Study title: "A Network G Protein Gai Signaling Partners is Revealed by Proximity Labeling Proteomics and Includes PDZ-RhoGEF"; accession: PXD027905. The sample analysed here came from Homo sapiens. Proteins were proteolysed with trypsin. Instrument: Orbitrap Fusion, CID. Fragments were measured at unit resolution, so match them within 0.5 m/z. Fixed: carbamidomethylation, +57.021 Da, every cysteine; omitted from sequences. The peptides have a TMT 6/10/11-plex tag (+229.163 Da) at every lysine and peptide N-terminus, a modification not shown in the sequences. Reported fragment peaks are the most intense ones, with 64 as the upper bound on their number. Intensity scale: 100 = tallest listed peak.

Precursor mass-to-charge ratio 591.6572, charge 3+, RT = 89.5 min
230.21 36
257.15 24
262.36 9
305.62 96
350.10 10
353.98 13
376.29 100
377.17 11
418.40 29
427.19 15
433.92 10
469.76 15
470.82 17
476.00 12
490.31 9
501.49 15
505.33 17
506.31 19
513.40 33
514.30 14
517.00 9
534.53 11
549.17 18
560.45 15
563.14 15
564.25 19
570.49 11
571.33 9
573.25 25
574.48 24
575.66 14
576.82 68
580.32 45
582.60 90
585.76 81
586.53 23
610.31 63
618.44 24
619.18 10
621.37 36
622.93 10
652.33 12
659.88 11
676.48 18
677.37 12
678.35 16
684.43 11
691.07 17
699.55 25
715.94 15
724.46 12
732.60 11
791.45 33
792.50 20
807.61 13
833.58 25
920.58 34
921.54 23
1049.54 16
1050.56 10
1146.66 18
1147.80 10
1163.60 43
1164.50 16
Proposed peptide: IYDGLEENPHK [high, 99%]
Modified residues: only the fixed ones
Calculated mass: 1771.9510 Da
Precursor mass error: -0.7 ppm
Cleavages seen: 10 of 10
Protein's organism: Homo sapiens
Residues the ladder does not order: none
Peaks accounted for: 257.15 is y2++, 305.62 is y3++, 376.29 is y1, 377.17 is y1 13C, 427.19 is y5++, 506.31 is b2, 513.40 is y2, 514.30 is y2 13C, 576.82 is y8++, 582.60 is b8++, 585.76 is precursor-H2O+++, 610.31 is y3, 621.37 is b3, 678.35 is b4, 699.55 is b10++, 715.94 is y10++, 724.46 is y4, 791.45 is b5, 792.50 is b5 13C, 920.58 is b6, 921.54 is b6 13C, 1049.54 is b7, 1050.56 is b7 13C, 1163.60 is b8, 1164.50 is b8 13C